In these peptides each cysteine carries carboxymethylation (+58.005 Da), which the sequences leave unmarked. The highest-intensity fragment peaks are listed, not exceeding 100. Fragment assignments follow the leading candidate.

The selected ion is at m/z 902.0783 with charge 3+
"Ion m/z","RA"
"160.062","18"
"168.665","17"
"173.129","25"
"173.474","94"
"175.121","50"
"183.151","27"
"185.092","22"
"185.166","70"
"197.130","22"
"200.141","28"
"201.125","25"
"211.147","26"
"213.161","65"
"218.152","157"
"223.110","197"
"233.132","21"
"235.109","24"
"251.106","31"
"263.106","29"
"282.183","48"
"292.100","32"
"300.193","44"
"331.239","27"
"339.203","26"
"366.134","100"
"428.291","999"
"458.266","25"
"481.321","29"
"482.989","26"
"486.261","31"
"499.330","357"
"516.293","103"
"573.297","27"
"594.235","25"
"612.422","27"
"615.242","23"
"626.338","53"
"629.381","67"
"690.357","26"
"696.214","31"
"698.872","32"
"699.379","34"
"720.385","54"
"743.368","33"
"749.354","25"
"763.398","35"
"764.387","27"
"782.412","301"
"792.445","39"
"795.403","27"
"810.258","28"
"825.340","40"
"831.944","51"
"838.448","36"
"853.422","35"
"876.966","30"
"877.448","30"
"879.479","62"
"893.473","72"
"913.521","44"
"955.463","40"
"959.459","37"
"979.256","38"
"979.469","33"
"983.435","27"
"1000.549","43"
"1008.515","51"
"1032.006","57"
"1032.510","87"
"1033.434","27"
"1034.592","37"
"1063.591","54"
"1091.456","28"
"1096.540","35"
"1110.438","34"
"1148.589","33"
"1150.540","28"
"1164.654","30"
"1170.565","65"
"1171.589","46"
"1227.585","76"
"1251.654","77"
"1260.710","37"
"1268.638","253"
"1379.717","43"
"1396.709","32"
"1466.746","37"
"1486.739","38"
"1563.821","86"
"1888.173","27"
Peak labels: 1268.638 [y11]; 223.110 [a2]; 516.293 [y5]; 366.134 [b3]; 1032.510 [y17^2 isotope]; 1227.585 [y20^2]; 629.381 [y6]; 879.479 [y8]; 1032.006 [y17^2]; 1008.515 [y9]; 175.121 [y1]; 1171.589 [y10]; 1379.717 [y12-NH3]; 792.445 [y7]; 763.398 [y13^2]; 1096.540 [y18^2]; 699.379 [y12^2 isotope]; 698.872 [y12^2]; 251.106 [b2]; 876.966 [y15^2]; 690.357 [y12-NH3^2]
Possible peptides:
* SYDFEFM(diox)QVEKPYESYIGANVR | strong, 90%
Calculated monoisotopic mass: 2703.2163 Da; Precursor mass error: -1.2 ppm; Share of listed intensity explained: 26%; Cleavages seen: 15 of 21; From protein: VPS26, retromer complex component A (VPS26A, A0A5G2R334); Taxon: Sus scrofa

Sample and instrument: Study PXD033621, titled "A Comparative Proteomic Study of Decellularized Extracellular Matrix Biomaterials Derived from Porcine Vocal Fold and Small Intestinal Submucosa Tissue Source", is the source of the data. The sample material stems from Sus scrofa. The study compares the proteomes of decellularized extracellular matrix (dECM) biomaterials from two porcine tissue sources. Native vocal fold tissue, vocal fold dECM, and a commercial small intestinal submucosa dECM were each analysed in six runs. Sample details: material: small intestinal submucosa; treatment: decellularized (commercial). Cleavage enzyme: trypsin. Mass spectrometer: Orbitrap Fusion.